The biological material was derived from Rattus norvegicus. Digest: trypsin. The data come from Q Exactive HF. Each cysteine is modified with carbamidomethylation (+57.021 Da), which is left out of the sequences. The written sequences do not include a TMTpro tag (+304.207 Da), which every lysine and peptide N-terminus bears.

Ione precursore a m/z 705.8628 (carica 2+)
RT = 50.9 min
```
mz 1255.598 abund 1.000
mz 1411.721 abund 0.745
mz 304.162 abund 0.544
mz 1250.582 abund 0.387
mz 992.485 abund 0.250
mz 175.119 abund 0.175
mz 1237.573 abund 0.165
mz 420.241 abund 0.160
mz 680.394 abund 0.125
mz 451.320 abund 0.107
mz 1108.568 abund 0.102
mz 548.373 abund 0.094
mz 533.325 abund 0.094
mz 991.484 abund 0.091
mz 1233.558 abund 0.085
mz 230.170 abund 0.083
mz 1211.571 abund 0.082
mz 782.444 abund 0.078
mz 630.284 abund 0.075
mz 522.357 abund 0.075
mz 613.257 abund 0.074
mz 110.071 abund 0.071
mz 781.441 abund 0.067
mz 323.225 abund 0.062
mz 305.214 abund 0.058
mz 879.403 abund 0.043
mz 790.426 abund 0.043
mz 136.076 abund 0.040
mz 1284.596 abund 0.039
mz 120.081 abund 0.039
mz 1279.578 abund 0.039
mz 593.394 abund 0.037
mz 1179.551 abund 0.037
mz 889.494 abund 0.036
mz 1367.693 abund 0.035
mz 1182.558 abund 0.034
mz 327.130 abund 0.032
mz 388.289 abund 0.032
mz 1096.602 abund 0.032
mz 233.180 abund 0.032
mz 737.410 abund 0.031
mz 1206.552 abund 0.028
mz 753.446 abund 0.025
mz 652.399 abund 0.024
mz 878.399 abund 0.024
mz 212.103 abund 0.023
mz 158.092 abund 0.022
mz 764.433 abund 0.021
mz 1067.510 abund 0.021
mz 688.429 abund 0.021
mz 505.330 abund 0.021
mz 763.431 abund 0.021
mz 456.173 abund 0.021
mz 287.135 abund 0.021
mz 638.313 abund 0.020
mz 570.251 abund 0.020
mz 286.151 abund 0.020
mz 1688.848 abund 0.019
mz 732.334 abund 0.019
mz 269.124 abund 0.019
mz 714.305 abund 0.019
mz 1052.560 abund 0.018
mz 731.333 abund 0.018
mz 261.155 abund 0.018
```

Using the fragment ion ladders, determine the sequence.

With a charge of 2+, the precursor at m/z 705.8628 amounts to 1409.711 Da as a neutral molecule.

From a start of water plus a proton (19.018), the y ions read from the C-terminal end:
y1 175.119: +156.101 = R
y2 304.162: +129.043 = E
y(n) 630.284: +326.122 = maybe Y + Y
y(n) 731.333: +101.049 = T
y(n) 878.399: +147.066 = F
y(n) 991.484: +113.085 = L/I
From the final y ion to the whole peptide (MH+): 419.23 = D with the terminal +304.21

b series, read from the N-terminus, starting from a proton (1.007):
b1 420.241: +419.234 = D with the terminal +304.21
b2 533.325: +113.084 = L/I
b3 680.394: +147.069 = F
b4 781.441: +101.047 = T

What the steps support is DLFT[326.122 Da]ER; they leave the rest open. Mass does not tell L from I, so L stands for either.

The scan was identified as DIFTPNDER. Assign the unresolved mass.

The gap of 326.122 is PND, calculated 326.123.
Peptide mass: 1409.711 Da (calculated).

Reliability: 99%
Peak labels: 120.081 = imm(F) | 158.092 = y1-NH3+ | 175.119 = y1+ | 286.151 = y2-H2O+ | 287.135 = y2-NH3+ | 304.162 = y2+ | 305.214 = tag ion | 327.130 = internal PND | 420.241 = b1+ | 456.173 = internal PNDE | 505.330 = a2+ | 533.325 = b2+ | 613.257 = y5-NH3+ | 630.284 = y5+ | 652.399 = a3+ | 680.394 = b3+ | 714.305 = y6-NH3+ | 731.333 = y6+ | 753.446 = a4+ | 763.431 = b4-H2O+ | 781.441 = b4+ | 878.399 = y7+ | 991.484 = y8+